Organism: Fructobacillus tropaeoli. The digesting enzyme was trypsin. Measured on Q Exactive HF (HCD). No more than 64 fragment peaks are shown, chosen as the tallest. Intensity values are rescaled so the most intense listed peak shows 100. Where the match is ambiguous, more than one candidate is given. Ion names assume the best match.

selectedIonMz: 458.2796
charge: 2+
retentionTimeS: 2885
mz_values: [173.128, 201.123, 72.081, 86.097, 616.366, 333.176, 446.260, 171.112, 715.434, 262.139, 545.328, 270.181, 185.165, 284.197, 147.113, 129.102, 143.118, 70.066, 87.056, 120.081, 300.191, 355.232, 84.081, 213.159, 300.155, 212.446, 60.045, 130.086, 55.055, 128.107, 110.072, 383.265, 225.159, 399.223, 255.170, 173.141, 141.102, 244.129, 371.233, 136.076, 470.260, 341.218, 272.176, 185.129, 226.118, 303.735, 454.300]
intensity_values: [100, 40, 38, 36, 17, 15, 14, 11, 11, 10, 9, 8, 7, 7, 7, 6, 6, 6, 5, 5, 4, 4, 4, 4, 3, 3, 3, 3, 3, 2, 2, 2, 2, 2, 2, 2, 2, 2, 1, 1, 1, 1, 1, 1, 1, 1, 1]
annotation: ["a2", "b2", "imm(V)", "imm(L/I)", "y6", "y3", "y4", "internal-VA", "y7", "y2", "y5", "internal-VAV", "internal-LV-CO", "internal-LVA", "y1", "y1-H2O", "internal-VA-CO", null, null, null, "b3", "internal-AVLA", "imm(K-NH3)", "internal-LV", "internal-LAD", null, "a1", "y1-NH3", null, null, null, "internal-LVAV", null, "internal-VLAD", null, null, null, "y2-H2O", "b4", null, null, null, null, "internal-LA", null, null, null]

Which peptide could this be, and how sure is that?
1. SLVAVLADK (firm)

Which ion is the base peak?
You are looking at a2 at m/z 173.128, which corresponds to the first 2 residues (SL), charge 1+, minus CO.

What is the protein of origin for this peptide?
4-oxalocrotonate tautomerase family (PptA) (R53137_KAKDMLNK_00064, A0ABN9YL22), residues 88 to 96 (not unique: other genes encoding it, 1).

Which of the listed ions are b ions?
b2, b3 and b4.